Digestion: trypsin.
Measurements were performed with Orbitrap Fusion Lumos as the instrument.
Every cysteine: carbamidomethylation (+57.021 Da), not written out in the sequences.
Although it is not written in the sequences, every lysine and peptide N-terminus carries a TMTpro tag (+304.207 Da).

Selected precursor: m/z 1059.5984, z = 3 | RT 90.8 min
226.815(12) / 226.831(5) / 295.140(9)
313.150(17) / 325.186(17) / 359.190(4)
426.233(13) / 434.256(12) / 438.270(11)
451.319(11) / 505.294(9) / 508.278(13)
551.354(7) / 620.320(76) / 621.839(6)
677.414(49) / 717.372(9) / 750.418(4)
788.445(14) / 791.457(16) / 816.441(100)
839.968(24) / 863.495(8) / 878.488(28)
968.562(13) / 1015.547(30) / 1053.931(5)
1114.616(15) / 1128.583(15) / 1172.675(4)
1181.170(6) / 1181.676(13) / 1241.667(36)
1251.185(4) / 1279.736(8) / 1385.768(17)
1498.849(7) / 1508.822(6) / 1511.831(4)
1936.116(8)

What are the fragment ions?
295.140 = internal PSQ-18; 313.150 = internal PSQ; 325.186 = internal PLN; 426.233 = internal PSQL; 434.256 = b1; 438.270 = internal LPLN; 451.319 = y1; 505.294 = b2; 508.278 = y6^2+; 551.354 = internal PLNLI; 620.320 = b3; 677.414 = y3; 717.372 = b4; 788.445 = a5; 791.457 = y4; 816.441 = b5; 863.495 = y13^2+; 878.488 = y5; 968.562 = y15^2+; 1015.547 = y6; 1114.616 = y7; 1128.583 = b8; 1181.170 = y19^2+; 1181.676 = y19^2+ isotope; 1241.667 = b9; 1385.768 = y10; 1498.849 = y11; 1936.116 = y15

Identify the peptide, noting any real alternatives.
* EADPVPSQLPLNLIGTLVHSNPEK	confident, 99%

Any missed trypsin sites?
Missed cleavages: none.

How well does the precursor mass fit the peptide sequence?
The computed m/z is 1059.5985; the error is therefore -0.1 ppm.